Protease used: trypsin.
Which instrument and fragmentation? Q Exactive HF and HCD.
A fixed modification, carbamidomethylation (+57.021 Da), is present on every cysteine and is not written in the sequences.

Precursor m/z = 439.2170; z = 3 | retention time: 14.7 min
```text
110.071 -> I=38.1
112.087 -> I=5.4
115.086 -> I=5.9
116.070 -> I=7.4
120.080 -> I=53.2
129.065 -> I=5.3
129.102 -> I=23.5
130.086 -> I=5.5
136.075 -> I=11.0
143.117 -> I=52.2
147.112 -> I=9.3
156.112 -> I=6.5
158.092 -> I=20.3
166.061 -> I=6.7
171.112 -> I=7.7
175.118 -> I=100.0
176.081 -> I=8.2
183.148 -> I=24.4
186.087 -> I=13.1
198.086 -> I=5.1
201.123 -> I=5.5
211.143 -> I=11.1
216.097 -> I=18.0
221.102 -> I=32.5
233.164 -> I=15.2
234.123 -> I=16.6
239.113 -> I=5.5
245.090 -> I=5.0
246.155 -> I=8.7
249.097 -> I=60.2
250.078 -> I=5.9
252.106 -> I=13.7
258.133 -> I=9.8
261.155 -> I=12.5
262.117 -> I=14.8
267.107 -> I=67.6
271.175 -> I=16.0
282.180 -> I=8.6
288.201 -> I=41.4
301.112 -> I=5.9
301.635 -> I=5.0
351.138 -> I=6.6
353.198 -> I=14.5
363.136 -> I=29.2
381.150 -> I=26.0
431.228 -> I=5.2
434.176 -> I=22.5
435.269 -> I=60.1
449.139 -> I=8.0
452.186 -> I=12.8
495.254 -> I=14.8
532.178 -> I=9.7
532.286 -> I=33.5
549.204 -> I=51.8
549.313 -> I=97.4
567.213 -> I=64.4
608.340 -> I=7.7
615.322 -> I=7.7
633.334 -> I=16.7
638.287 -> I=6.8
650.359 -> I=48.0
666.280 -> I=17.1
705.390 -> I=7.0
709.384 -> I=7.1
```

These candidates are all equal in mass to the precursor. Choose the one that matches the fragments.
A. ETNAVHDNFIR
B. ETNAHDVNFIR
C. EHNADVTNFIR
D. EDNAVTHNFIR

C, EHNADVTNFIR. b and y ions matched to peaks: 4 for A, 4 for B, 10 for C and 4 for D.

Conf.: high
Annotated peaks: 175.118 is y1 +R | 288.201 is y2 +I | 435.269 is y3 +F | 549.313 is y4 +N | 650.359 is y5 +T | 267.107 is b2 +EH | 381.150 is b3 +N | 452.186 is b4 +A | 567.213 is b5 +D | 666.280 is b6 +V | 158.092 is y1-NH3 | 271.175 is y2-NH3 | 532.286 is y4-NH3 | 633.334 is y5-NH3 | 249.097 is b2-H2O | 363.136 is b3-H2O | 434.176 is b4-H2O | 549.204 is b5-H2O | 239.113 is a2 | 638.287 is a6 | 186.087 is int. NA | 198.086 is int. TN-H2O | 201.123 is int. VT | 216.097 is int. TN | 234.123 is int. NF-CO | 252.106 is int. HN | 262.117 is int. NF | 301.112 is int. NAD | 110.071 is immonium H | 112.087 is immonium R-NH3 | 120.080 is immonium F